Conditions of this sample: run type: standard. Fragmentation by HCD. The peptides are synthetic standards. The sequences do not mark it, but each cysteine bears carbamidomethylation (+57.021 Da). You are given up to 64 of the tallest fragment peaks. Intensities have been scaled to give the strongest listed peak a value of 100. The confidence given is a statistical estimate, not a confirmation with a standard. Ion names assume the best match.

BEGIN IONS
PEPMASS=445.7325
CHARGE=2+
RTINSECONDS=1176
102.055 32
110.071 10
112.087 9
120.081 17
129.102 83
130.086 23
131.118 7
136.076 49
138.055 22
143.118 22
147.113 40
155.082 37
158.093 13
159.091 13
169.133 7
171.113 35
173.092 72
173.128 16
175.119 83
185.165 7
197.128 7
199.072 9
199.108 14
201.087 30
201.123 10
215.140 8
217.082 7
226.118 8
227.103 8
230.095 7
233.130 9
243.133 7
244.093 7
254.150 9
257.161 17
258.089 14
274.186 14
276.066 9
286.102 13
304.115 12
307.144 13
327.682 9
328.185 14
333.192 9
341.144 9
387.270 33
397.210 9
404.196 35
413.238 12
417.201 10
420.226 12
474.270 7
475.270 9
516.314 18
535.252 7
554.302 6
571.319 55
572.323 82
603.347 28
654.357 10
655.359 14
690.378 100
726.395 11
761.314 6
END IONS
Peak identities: 175.119 is y1 +R, 274.186 is y2 +V, 387.270 is y3 +L, 516.314 is y4 +E, 603.347 is y5 +S, 690.378 is y6 +S, 201.087 is b2 +AE, 158.093 is y1-NH3, 257.161 is y2-NH3, 173.092 is a2, 286.102 is int. ESS-H2O, 304.115 is int. ESS, 417.201 is int. SSEL, 102.055 is imm E, 112.087 is imm R-NH3
Peptide: AESSELVR (confident)
Theoretical neutral mass: 889.4505 Da
Intensity explained: 36%
Bonds covered: 6 of 7
Neutral mass: 889.450 Da
Order not fixed by the main ion series: A1-E2